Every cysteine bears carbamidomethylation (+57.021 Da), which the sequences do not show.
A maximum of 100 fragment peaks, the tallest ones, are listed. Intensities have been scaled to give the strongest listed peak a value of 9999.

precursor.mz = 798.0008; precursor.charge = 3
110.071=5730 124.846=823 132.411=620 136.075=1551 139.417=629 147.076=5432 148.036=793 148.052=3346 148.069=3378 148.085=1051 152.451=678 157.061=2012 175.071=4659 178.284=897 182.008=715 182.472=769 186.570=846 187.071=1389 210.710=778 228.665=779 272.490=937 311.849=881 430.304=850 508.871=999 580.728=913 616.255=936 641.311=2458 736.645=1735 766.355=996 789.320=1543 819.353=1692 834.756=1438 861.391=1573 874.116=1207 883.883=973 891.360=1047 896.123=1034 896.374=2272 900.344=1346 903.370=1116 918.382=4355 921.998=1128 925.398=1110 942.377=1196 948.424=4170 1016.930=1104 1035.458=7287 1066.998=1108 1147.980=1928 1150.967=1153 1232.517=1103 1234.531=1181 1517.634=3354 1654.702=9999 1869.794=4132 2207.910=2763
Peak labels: y17 (1654.702) | y10 (1035.458) | imm. H (110.071) | y9 (948.424) | y19 (1869.794) | y16 (1517.634) | y6 (641.311) | y8 (861.391) | imm. Y (136.075) | y20++ (1016.930)
Possible sequences:
  QSSGYSQHGSGSGHSSGYGQHGSR, highly likely, 90%
Mods: none | Molecular formula: C95H138N36O38 | Theoretical neutral mass: 2390.9973 Da | Error: -7.0 ppm | Intensity explained: 38% | Cleavages seen: 8 of 23 | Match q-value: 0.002 | Protein's organism: Homo sapiens | Cleavage: one end was not made by the enzyme

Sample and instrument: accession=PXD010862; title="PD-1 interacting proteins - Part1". The sample analysed here came from Mus musculus. The study identifies proteins interacting with the coinhibitory receptor PD-1 in primary mouse CD4+ effector T cells by affinity purification of endogenously Twin-Strep-tagged PD-1 followed by mass spectrometry. Cells from PD-1-OST knock-in mice and from wild-type control mice were left unstimulated or treated with pervanadate for 2, 5 or 15 min, in three independent biological replicates. Sample details: material: CD4+ effector T cells; extract: Strep-Tactin affinity purification of PD-1 complexes. The proteins were cleaved with trypsin. Acquisition instrument: Orbitrap Fusion Lumos. The software merged each recognised isotope cluster into one peak at charge 1.